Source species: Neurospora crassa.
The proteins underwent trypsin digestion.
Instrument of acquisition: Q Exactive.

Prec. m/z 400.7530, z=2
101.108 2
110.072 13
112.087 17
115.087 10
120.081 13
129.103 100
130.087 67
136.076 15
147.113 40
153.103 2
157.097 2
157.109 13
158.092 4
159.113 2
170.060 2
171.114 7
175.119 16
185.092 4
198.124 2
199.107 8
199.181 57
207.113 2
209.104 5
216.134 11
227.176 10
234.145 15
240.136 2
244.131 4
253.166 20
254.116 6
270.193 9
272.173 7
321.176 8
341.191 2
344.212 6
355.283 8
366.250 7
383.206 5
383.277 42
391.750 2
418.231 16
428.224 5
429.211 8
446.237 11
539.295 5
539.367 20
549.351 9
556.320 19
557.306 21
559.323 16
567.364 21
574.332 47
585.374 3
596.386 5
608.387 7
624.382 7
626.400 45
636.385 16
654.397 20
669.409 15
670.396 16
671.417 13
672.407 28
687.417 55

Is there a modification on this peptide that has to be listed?
No modifications to list.

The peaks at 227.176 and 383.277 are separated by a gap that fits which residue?
It works out to 156.101, which fits arginine (R) (residue mass 156.101).

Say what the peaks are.
| m/z | ion |
|---|---|
| 147.113 | y1 +K |
| 234.145 | y2 +S |
| 321.176 | y3 +S |
| 418.231 | y4 +P |
| 574.332 | y5 +R |
| 687.417 | y6 +I |
| 344.212 | y6++ |
| 227.176 | b2 +LI |
| 383.277 | b3 +R |
| 567.364 | b5 +PS |
| 654.397 | b6 +S |
| 129.103 | y1-H2O |
| 130.087 | y1-NH3 |
| 216.134 | y2-H2O |
| 556.320 | y5-H2O |
| 557.306 | y5-NH3 |
| 669.409 | y6-H2O |
| 670.396 | y6-NH3 |
| 366.250 | b3-NH3 |
| 549.351 | b5-H2O |
| 636.385 | b6-H2O |
| 199.181 | a2 |
| 355.283 | a3 |
| 539.367 | a5 |
| 626.400 | a6 |
| 391.750 | precursor-H2O++ |
| 157.097 | PS-CO internal |
| 185.092 | PS internal |
| 270.193 | IR internal |
| 428.224 | RPSS internal |
| 101.108 | Imm-K |
| 112.087 | Imm-R-NH3 |

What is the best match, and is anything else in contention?
LIRPSSK (0.99)